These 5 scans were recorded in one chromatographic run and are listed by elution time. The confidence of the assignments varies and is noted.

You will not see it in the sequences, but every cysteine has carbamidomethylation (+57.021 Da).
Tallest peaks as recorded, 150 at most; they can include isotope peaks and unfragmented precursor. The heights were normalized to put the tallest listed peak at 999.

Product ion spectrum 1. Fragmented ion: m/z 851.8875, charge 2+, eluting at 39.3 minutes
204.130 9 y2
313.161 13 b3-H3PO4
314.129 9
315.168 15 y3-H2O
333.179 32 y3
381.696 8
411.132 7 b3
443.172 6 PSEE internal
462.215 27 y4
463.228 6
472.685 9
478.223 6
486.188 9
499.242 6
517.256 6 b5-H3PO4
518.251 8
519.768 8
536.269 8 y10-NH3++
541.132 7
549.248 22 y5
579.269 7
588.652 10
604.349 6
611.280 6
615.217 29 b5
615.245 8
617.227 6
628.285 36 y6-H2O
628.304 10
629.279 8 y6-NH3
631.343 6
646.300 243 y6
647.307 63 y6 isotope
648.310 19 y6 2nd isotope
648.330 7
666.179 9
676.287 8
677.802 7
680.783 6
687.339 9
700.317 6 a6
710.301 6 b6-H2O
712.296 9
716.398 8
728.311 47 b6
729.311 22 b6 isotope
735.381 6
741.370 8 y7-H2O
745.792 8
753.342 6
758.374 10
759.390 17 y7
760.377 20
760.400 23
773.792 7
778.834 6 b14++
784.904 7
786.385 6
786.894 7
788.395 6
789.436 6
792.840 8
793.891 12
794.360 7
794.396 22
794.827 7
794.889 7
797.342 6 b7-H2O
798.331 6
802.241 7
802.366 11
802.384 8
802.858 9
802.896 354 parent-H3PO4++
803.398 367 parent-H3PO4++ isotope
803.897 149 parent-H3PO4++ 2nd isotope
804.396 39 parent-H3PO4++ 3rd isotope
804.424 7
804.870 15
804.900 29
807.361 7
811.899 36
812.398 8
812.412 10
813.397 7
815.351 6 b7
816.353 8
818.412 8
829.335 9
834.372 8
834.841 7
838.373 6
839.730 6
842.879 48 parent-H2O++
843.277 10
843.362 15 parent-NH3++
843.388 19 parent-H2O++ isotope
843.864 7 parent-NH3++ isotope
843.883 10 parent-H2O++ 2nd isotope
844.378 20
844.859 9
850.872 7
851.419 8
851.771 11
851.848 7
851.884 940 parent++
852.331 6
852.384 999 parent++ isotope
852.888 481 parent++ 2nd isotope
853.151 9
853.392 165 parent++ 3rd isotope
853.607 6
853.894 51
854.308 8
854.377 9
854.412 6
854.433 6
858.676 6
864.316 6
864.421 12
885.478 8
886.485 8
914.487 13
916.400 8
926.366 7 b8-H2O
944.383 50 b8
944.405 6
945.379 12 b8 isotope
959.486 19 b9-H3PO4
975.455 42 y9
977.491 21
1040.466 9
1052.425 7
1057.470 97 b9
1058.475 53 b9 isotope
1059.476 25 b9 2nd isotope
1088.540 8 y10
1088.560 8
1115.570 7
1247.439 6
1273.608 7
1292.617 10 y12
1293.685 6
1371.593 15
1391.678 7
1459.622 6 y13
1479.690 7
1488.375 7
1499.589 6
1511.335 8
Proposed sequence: RSS[Phospho]GFISELPSEEGK (70%); else RS[Phospho]SGFISELPSEEGK (25%)
Positional isomers that this scan does not fully resolve.
Organism: Homo sapiens
Neutral mass: 1701.760 Da

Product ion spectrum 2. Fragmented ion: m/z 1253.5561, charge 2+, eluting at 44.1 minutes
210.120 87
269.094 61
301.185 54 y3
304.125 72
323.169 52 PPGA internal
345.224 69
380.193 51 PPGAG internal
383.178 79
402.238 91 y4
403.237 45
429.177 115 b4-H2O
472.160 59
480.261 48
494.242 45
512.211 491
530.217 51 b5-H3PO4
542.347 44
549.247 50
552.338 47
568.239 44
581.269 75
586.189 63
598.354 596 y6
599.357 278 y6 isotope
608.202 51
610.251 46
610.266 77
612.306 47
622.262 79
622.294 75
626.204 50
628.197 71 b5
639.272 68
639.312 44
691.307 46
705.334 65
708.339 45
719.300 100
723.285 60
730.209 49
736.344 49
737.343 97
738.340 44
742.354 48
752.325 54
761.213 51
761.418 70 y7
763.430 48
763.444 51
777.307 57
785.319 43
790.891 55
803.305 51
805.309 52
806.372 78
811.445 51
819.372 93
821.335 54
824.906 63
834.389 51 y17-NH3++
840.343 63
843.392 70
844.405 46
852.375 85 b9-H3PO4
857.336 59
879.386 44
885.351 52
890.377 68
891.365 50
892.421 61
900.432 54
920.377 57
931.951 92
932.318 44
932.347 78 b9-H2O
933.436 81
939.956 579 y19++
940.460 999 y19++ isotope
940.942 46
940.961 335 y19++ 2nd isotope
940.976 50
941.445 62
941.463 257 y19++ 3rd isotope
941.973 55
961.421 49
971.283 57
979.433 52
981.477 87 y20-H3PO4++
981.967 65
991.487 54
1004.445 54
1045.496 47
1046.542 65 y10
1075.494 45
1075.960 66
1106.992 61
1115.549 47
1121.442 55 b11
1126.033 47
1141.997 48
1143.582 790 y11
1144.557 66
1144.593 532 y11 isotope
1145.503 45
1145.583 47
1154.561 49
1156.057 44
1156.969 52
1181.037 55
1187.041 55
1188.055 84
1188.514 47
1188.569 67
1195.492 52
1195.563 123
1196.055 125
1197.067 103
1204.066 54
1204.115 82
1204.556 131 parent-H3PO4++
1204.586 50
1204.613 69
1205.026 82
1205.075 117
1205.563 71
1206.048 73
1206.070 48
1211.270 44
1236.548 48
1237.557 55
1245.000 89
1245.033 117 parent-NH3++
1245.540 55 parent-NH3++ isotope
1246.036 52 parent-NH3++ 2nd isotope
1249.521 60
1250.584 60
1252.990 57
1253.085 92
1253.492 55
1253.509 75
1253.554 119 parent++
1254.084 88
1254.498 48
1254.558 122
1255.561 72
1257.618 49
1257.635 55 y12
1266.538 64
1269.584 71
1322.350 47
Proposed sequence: EPGYT[Phospho]PPGAGNQNPPGMYPVTGPK (90%)
Error: -2.4 ppm
Matched intensity: 43%
Organism: Homo sapiens
Neutral mass: 2505.098 Da
Order not shown by the fragments: E1-T5, P6-N11, P15-M17, P19-V20, G22-K24

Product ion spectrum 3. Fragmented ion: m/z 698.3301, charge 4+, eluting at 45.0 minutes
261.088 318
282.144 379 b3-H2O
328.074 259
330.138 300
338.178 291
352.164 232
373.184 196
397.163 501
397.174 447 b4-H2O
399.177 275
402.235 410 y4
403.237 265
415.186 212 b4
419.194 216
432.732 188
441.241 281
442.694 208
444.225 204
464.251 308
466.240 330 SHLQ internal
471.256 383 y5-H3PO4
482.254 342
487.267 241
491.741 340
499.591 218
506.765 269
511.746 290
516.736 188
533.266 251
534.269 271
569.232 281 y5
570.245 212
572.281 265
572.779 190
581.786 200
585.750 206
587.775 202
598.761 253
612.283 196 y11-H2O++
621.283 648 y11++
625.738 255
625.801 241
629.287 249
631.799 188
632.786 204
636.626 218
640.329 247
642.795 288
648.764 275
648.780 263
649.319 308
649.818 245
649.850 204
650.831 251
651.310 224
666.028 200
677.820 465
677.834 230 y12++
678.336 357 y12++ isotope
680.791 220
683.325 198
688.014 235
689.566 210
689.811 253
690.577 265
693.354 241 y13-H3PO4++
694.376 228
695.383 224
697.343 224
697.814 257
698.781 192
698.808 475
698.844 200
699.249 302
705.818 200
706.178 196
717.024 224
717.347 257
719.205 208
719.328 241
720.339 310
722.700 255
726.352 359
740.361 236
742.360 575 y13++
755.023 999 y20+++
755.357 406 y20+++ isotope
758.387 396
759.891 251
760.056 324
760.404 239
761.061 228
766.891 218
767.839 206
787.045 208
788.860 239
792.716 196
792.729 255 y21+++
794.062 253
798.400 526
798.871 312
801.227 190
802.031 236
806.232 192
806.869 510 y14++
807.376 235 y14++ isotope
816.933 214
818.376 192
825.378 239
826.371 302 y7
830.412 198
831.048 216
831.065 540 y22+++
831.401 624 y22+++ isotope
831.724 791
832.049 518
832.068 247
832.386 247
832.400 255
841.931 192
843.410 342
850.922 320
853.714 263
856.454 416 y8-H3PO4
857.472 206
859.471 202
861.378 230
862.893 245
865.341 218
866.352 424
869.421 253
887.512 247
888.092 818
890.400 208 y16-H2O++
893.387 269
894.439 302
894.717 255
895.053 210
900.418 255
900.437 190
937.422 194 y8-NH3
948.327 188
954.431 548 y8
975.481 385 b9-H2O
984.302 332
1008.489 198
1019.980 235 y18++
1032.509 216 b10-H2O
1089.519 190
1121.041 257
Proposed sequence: EGLDISHLQGQEELLSSQEKS[Phospho]PGTK (99%)
Error: -7.4 ppm
Matched intensity: 25%
Organism: Homo sapiens
Neutral mass: 2789.291 Da
Order not shown by the fragments: E1-L3, S6-H7, L8-Q11, L15-S17, E19-K20, P22-K25

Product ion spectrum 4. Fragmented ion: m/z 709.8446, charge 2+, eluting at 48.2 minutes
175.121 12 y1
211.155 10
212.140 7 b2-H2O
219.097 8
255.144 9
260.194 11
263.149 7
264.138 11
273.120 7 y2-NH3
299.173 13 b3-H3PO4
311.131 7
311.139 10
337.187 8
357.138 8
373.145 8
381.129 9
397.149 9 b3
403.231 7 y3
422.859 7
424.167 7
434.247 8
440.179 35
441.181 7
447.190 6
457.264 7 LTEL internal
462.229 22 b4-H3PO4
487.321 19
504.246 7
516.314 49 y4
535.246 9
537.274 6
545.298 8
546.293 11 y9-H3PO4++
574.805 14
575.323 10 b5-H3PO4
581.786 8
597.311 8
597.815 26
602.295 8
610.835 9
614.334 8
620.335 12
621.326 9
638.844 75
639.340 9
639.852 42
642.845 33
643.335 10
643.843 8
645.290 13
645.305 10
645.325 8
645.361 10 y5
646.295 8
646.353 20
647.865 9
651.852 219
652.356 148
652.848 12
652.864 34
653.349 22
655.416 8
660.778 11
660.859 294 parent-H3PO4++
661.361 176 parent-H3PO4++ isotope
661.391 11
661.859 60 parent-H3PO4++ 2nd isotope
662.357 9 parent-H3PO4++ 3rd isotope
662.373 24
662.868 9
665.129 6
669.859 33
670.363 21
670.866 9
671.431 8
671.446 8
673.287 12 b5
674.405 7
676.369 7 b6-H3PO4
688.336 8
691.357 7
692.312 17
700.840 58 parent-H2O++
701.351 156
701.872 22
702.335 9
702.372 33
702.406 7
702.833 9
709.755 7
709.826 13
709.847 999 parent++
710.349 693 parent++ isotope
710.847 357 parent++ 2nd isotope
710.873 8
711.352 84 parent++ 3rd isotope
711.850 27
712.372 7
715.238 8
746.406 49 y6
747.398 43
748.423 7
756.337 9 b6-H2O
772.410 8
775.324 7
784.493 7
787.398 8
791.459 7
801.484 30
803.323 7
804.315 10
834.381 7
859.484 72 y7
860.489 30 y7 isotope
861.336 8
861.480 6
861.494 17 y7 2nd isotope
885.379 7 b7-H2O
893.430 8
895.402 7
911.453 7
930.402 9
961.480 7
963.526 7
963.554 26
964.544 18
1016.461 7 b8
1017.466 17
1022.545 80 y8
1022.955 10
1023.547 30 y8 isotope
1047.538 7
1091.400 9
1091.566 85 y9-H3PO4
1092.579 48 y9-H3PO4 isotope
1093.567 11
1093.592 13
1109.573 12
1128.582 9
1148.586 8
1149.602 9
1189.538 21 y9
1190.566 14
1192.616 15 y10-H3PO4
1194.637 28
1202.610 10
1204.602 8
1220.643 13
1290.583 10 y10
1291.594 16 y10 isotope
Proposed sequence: KTS[Phospho]YLTELIDR (95%)
Error: -7.6 ppm
Matched intensity: 64%
Neutral mass: 1417.675 Da
Order not shown by the fragments: I9-D10

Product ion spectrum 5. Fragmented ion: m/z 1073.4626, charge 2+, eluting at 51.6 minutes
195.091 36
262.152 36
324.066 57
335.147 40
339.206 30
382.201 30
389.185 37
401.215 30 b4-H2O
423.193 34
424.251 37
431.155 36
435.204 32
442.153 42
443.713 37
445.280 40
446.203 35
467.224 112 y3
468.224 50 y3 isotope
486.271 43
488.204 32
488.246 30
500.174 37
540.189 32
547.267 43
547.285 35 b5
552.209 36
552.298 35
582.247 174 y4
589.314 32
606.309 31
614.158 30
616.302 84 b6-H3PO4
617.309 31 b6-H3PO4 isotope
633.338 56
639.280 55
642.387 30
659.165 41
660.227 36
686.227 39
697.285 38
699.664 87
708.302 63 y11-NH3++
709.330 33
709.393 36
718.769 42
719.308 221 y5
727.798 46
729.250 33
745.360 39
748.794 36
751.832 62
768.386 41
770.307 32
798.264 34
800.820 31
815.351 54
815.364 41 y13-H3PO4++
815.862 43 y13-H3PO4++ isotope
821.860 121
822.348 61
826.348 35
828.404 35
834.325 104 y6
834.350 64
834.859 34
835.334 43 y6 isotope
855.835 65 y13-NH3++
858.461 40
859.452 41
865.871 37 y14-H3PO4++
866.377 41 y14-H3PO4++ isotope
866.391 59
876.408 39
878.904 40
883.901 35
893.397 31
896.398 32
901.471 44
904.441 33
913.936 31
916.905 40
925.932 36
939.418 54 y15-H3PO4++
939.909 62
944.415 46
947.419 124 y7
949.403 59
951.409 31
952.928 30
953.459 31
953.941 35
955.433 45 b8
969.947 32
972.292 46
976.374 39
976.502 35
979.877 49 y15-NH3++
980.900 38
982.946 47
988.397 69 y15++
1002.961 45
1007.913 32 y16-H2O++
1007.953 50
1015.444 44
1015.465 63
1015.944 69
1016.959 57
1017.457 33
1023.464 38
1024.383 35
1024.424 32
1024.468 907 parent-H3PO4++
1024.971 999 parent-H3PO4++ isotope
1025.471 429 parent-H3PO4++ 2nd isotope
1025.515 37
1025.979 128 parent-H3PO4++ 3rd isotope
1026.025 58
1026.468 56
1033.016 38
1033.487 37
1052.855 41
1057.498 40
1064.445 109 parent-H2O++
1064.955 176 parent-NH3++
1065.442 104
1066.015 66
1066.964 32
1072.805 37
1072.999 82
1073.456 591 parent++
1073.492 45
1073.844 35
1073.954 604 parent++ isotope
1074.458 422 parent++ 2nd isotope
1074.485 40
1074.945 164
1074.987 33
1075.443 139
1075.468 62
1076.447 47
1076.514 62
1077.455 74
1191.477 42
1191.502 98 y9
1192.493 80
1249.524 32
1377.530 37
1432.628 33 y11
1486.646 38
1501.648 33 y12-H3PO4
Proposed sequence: LGFTQS[Phospho]QIDEIDHDYER (99%)
Error: +2.5 ppm
Matched intensity: 54%
Organism: Homo sapiens
Neutral mass: 2144.911 Da
Order not shown by the fragments: L1-G2, F3-Q5, Q7-I8, D9-E10, Y15-R17

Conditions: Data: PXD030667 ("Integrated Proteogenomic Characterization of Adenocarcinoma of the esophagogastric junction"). The analysed material came from Homo sapiens. Digestion was done with trypsin. Mass spectrometer: autoflex.